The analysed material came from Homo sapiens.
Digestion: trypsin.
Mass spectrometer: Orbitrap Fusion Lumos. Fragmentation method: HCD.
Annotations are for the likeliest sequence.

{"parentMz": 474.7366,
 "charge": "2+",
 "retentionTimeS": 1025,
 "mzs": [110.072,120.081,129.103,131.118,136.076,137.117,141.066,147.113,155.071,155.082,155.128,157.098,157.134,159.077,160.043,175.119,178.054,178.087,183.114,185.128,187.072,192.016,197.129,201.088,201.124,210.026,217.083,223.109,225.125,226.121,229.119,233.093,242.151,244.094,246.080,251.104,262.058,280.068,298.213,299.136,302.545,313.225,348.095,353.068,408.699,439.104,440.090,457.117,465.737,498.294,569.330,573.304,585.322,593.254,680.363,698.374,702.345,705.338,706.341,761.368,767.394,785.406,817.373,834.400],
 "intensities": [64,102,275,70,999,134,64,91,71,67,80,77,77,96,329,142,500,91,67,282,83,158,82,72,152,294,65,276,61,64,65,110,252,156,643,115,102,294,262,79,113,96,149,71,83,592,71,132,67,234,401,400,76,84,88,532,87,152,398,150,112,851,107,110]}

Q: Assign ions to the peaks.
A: 185.128 = y1 | 298.213 = y2 | 498.294 = y4 | 569.330 = y5 | 698.374 = y6 | 785.406 = y7 | 251.104 = b2 | 680.363 = y6-18 | 767.394 = y7-18 | 233.093 = b2-18 | 223.109 = a2 | 465.737 = precursor-18^2+ | 136.076 = imm(Y)

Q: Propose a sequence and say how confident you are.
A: YSEAAELR[Label:13C(6)15N(4)]
Assignment confidence: confident

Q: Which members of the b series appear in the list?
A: b2.

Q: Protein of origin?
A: PALM2-AKAP2 fusion protein (PALM2AKAP2, Q9Y2D5), residues 915 to 922.

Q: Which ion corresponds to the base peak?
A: m/z 136.076 is identified as imm(Y), representing the immonium ion of tyrosine.

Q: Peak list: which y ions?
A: y1, y2, y4, y5, y6 and y7.